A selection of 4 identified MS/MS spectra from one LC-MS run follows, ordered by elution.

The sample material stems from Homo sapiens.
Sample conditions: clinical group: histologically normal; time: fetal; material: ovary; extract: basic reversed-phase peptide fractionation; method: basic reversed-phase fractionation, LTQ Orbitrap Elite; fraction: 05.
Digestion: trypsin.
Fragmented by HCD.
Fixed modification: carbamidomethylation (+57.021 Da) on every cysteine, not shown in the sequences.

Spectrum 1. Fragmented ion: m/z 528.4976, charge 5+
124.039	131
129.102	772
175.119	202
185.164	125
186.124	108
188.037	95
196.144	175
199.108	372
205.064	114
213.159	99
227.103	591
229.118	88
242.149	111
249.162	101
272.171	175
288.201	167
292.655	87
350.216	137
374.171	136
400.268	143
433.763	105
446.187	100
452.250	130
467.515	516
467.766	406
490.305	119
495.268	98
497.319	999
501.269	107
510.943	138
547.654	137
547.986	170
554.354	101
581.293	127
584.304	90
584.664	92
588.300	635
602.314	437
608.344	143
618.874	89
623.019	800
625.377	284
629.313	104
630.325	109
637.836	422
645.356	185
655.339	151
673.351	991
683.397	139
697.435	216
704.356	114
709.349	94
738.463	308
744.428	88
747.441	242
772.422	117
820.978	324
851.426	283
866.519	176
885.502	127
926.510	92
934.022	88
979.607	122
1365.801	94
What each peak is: 175.119 = y1; 272.171 = y2; 400.268 = y3; 497.319 = y4; 249.162 = y4++; 625.377 = y5; 738.463 = y6; 866.519 = y7; 433.763 = y7++; 979.607 = y8; 490.305 = y8++; 554.354 = y9++; 618.874 = y10++; 683.397 = y11++; 747.441 = y12++; 820.978 = y13++; 547.654 = y13+++; 885.502 = y14++; 934.022 = y15++; 623.019 = y15+++; 602.314 = b6; 673.351 = b7; 772.422 = b8; 584.304 = b6-H2O; 292.655 = b6-H2O++; 655.339 = b7-H2O; 645.356 = a7; 744.428 = a8; 199.108 = int(PE-CO); 227.103 = int(PE); 229.118 = int(VE); 242.149 = int(LQ); 374.171 = int(PEF); 547.986 = y13+++ isotope
Proposed peptide: KVESTGAVPEFKEEKLQLQPKPR
Confidence: 99%
Monoisotopic mass: 2637.4490 Da; Precursor error: +1.0 ppm; Explained intensity: 59%; Species: Homo sapiens

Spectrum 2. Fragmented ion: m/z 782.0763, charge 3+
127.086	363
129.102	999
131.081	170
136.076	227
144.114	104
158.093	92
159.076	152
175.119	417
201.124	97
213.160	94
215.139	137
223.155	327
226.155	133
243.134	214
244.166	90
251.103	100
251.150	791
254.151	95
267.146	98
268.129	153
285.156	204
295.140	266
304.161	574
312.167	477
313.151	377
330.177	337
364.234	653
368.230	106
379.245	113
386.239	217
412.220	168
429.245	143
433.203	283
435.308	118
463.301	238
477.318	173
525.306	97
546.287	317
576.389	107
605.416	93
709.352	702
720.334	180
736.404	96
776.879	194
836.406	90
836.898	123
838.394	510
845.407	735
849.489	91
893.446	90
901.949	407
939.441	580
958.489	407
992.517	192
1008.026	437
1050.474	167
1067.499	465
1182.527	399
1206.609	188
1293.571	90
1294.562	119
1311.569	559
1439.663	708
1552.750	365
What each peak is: 175.119 = y1; 304.161 = y2; 433.203 = y3; 546.287 = y4; 709.352 = y5; 838.394 = y6; 939.441 = y7; 1067.499 = y8; 1182.527 = y9; 1311.569 = y10; 1439.663 = y11; 720.334 = y11++; 1552.750 = y12; 776.879 = y12++; 845.407 = y13++; 901.949 = y14++; 958.489 = y15++; 1008.026 = y16++; 330.177 = b3; 429.245 = b4; 158.093 = y1-NH3; 1050.474 = y8-NH3; 836.406 = y13-H2O++; 836.898 = y13-NH3++; 312.167 = b3-H2O; 313.151 = b3-NH3; 412.220 = b4-NH3; 525.306 = b5-NH3; 213.160 = int(VI); 215.139 = int(LE-CO); 223.155 = int(LH-CO); 243.134 = int(LE); 251.150 = int(LH); 364.234 = int(ILH); 379.245 = int(HLK); 463.301 = int(VILH); 477.318 = int(ILHL); 136.076 = Y immonium
Proposed peptide: (carb)-GTKVILHLKEDQTEYLEER
Confidence: 95%
Not ruled out: GTK(carb)VILHLKEDQTEYLEER (prob. 5%)
These differ only in where the modification sits.
Monoisotopic mass: 2343.2070 Da; Precursor error: +0.0 ppm; Explained intensity: 75%

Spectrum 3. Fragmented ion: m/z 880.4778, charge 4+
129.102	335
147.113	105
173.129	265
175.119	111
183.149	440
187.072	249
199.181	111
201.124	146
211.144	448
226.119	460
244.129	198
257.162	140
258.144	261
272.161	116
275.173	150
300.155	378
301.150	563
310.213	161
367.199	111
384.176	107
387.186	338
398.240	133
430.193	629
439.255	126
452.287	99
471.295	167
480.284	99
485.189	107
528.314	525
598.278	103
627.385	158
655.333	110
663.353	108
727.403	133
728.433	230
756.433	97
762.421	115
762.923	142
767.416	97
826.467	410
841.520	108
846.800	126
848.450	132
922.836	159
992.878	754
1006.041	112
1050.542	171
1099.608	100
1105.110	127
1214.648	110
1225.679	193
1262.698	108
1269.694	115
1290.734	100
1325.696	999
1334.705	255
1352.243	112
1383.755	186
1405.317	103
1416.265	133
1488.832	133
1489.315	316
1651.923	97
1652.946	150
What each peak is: 147.113 = y1; 275.173 = y2; 471.295 = y4; 528.314 = y5; 627.385 = y6; 728.433 = y7; 841.520 = y8; 1099.608 = y10; 1325.696 = y12; 663.353 = y12++; 727.403 = y13++; 1105.110 = y20++; 1269.694 = y23++; 846.800 = y23+++; 1383.755 = y25++; 922.836 = y25+++; 1488.832 = y27++; 992.878 = y27+++; 244.129 = b2; 301.150 = b3; 430.193 = b4; 129.102 = y1-H2O; 257.162 = y2-H2O; 258.144 = y2-NH3; 226.119 = b2-H2O; 1050.542 = b10-H2O; 173.129 = int(TV-CO); 183.149 = int(IP-CO); 187.072 = int(GE); 201.124 = int(TV); 211.144 = int(IP); 300.155 = int(LGE); 310.213 = int(PIV); 439.255 = int(PIVE); 485.189 = int(PEEE); 598.278 = int(PEEEI); 655.333 = int(PIVESE)
Proposed peptide: (carb)-SLGEIPIVESEIKKEAGELKPEEEITVGPVQK
Confidence: 99%
Monoisotopic mass: 3517.8767 Da; Precursor error: +1.5 ppm; Explained intensity: 71%; Species: Homo sapiens

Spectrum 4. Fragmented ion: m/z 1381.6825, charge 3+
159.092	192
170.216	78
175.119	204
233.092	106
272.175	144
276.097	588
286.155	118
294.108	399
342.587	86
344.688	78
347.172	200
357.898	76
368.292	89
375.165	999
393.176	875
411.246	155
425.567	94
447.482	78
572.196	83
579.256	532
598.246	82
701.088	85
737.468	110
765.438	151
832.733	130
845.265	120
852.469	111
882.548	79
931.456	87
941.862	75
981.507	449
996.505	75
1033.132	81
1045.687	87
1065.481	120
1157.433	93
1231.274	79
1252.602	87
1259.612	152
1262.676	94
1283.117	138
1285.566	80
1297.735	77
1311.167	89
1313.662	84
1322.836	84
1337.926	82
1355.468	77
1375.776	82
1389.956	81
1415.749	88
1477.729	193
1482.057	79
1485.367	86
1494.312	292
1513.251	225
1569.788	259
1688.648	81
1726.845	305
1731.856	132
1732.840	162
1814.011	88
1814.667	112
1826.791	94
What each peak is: 175.119 = y1; 411.246 = y3; 765.438 = y7; 852.469 = y8; 981.507 = y9; 1259.612 = y11; 1283.117 = y21++; 294.108 = b2; 393.176 = b3; 579.256 = b4; 276.097 = b2-H2O; 375.165 = b3-H2O; 286.155 = int(VW); 159.092 = W immonium
Proposed peptide: (carb)-YSVWIGGSILASLSTFQQMWISKQEYDESGPSIVHR
Confidence: 90%
Monoisotopic mass: 4142.0208 Da; Precursor error: +1.2 ppm; Explained intensity: 48%